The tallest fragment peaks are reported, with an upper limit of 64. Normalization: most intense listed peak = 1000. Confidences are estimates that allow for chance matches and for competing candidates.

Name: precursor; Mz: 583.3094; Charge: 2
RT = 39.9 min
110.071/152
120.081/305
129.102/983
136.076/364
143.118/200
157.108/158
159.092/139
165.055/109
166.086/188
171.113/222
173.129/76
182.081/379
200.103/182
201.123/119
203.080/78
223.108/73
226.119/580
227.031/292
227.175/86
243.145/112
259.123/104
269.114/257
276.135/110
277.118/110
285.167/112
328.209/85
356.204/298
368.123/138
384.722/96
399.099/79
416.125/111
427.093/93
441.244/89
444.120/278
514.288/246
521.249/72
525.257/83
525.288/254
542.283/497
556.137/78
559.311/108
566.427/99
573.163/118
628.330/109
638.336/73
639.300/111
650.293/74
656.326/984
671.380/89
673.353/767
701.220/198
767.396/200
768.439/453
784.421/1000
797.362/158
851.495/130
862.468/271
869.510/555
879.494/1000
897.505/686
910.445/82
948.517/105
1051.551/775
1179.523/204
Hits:
  RQAWNKLSY: 0.99
Theoretical neutral mass: 1164.6040 Da
Error: +0.2 ppm
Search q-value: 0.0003
From protein: Cyclin-dependent kinase 14 (CDK14, O94921)
Residues: 380-388
Precursor neutral mass: 1164.604 Da
Assigned peaks:
- 182.081: y1 +Y
- 269.114: y2 +S
- 285.167: b2 +RQ
- 356.204: b3 +A
- 542.283: b4 +W
- 656.326: b5 +N
- 784.421: b6 +K
- 897.505: b7 +L
- 525.257: b4-NH3
- 639.300: b5-NH3
- 767.396: b6-NH3
- 879.494: b7-H2O
- 328.209: a3
- 514.288: a4
- 628.330: a5
- 869.510: a7
- 136.076: imm(Y)
- 159.092: imm(W)

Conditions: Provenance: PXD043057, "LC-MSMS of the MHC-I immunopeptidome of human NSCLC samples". Source organism: Homo sapiens. The experiment did not involve protease digestion of the sample. The data come from orbitrap.